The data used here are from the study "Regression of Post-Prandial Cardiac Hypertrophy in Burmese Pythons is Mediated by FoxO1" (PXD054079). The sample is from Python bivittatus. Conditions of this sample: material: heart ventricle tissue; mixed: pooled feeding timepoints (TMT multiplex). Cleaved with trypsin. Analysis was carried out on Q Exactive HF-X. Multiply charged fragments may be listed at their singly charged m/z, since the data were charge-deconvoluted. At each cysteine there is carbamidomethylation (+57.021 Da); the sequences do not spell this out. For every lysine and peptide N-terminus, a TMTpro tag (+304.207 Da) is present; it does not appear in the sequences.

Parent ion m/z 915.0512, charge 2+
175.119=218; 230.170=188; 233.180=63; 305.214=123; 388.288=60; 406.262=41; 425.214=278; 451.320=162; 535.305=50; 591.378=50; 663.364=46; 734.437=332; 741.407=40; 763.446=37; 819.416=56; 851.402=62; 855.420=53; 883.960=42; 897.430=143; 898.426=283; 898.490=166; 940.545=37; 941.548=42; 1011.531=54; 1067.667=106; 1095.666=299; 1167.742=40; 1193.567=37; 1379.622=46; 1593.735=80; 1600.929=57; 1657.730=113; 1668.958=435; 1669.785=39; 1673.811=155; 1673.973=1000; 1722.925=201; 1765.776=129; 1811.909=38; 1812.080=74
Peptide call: TEQKPGEK, 98%
Theoretical neutral mass: 1828.0876 Da
Mass error: +0.1 ppm
Explained intensity: 21%
Cleavages seen: 5 of 7
Source protein: Heterogeneous nuclear ribonucleoprotein U (HNRNPU, A0A9F2QZT4)
Taxon: Python bivittatus
Order not shown by the fragments: P5-E7
Fragment assignments:
451.320 y1
734.437 y4
406.262 b1
535.305 b2
663.364 b3
1095.666 b4
1067.667 a4
305.214 tag ion